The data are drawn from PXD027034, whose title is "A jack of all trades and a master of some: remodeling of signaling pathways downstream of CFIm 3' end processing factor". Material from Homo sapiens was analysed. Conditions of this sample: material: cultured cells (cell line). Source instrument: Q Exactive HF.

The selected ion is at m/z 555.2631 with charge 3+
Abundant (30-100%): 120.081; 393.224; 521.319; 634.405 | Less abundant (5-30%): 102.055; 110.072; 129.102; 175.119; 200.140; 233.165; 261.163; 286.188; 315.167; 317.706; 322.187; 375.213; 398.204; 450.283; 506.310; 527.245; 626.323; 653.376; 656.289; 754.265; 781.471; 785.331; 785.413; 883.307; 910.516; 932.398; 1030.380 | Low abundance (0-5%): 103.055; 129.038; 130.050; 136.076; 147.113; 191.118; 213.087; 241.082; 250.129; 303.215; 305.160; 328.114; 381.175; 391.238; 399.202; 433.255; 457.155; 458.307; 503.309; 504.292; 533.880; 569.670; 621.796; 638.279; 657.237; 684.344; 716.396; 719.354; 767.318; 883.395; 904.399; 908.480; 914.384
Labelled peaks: 147.113 is y1 +K, 303.215 is y2 +R, 450.283 is y3 +F, 521.319 is y4 +A, 261.163 is y4++, 634.405 is y5 +L, 317.706 is y5++, 781.471 is y6 +F, 391.238 is y6++, 910.516 is y7 +E, 200.140 is b2 +KA, 315.167 is b3 +D, 754.265 is b6 +T[Phospho]EE, 883.307 is b7 +E, 1030.380 is b8 +F, 129.102 is y1-H2O, 286.188 is y2-NH3, 433.255 is y3-NH3, 503.309 is y4-H2O, 504.292 is y4-NH3, 626.323 is y10-H3PO4++, 719.354 is y12-H3PO4++, 398.204 is b4-H3PO4, 527.245 is b5-H3PO4, 656.289 is b6-H3PO4, 785.331 is b7-H3PO4, 932.398 is b8-H3PO4, 375.213 is internal AFR, 102.055 is immonium E, 120.081 is immonium F, 399.202 is b4-H3PO4 iso1
Top hit: KADT[Phospho]EEEFLAFRK (prob. 99%)
Modified residues: phosphorylation on T4; Matched intensity: 73%; From protein: Proliferation marker protein Ki-67 (MKI67, P46013); Residues: 1761-1773; Residues whose order the peaks leave open: K1-A2, T4-E6